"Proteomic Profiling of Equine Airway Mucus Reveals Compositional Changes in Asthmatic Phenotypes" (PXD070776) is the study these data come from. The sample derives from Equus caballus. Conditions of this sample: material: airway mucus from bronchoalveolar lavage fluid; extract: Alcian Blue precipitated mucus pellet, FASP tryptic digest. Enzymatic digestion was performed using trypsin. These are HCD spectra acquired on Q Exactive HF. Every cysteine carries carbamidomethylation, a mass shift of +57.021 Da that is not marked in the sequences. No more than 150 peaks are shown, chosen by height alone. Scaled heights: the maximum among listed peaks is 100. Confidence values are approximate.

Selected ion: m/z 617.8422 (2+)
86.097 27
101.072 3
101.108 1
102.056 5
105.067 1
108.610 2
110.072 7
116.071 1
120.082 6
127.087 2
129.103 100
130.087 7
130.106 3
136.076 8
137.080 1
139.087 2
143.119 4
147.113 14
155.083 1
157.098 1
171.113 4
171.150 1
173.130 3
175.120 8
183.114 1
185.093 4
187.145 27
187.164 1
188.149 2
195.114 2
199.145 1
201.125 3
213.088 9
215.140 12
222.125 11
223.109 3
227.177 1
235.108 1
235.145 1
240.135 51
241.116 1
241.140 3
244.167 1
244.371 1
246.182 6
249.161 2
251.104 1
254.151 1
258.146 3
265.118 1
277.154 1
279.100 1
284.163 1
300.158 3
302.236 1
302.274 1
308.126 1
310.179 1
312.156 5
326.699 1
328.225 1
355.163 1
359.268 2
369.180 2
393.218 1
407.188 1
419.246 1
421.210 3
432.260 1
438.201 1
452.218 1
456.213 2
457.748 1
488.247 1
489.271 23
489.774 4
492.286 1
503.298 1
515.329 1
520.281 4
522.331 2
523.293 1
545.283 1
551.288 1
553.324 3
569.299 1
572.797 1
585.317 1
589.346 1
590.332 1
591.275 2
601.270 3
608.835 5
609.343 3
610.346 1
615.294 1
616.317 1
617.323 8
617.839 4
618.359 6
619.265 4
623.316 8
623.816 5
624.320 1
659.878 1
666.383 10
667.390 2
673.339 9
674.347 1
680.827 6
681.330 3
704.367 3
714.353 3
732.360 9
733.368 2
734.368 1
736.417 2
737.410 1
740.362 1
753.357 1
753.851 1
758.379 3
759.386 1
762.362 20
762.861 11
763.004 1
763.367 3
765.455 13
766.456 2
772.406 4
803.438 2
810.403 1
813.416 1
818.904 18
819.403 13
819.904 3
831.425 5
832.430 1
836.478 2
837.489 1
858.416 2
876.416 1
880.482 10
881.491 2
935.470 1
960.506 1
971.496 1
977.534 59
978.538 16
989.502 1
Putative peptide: EKPDVGSYLVK
Confidence: almost certain, 99%
Could also be: none found
Chemical formula: C56H91N13O18; Protein: Lysosome-associated membrane glycoprotein 2 (LAMP2, A0A3Q2GWY0); Residues: 223-233; Neutral mass: 1233.670 Da
Assigned peaks:
147.11 y(1)
246.18 y(2)
359.27 y(3)
522.33 y(4)
666.38 y(6)
765.46 y(7)
880.48 y(8)
977.53 y(9)
489.27 y(9)²⁺
553.32 y(10)²⁺
258.15 b(2)
569.30 b(5)
876.42 b(8)
989.50 b(9)
129.10 y(1)-H2O
130.09 y(1)-NH3
960.51 y(9)-NH3
240.14 b(2)-H2O
452.22 b(4)-H2O
551.29 b(5)-H2O
971.50 b(9)-H2O
102.06 a(1)
608.84 precursor-H2O²⁺
617.84 precursor²⁺
157.10 internal-VG
185.09 internal-PD-CO
213.09 internal-PD
223.11 internal-SY-CO
249.16 internal-YL-CO
251.10 internal-SY
277.15 internal-YL
308.13 internal-GSY
312.16 internal-PDV
369.18 internal-PDVG
421.21 internal-GSYL
456.21 internal-PDVGS
86.10 imm(L/I)
101.11 imm(K)
136.08 imm(Y)
130.11 y(1)-H2O M+1
137.08 imm(Y) M+1
241.14 b(2)-H2O M+1
489.77 y(9)²⁺ M+1
667.39 y(6) M+1
766.46 y(7) M+1
881.49 y(8) M+1
978.54 y(9) M+1